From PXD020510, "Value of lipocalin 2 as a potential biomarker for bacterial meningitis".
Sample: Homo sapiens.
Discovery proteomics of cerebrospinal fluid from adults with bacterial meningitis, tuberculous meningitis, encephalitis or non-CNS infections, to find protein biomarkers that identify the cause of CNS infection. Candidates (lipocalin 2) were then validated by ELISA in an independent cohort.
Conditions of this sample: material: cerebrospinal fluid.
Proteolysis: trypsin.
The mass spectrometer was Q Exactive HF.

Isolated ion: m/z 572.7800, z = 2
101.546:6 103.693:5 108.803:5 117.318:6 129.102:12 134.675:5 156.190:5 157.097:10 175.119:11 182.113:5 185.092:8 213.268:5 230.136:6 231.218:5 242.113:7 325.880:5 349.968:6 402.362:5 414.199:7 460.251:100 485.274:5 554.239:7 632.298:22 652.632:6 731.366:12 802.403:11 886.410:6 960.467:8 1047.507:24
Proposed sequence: PSGTAVGDPSTR
How sure: 0.99
Molecular formula: C46H77N15O19; Theoretical neutral mass: 1143.5520 Da; Cleavages seen: 8 of 11; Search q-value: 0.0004; Protein match: Amyloid beta precursor like protein 1 (APLP1, P51693); Species: Homo sapiens; Peptide ends: one end was not made by the enzyme
Peaks accounted for: y4+ (460.251), y11+ (1047.507), y6+ (632.298), y7+ (731.366), y1+ (175.119), y8+ (802.403), a2+ (157.097), y10+ (960.467), b2+ (185.092), b3+ (242.113), b5+ (414.199)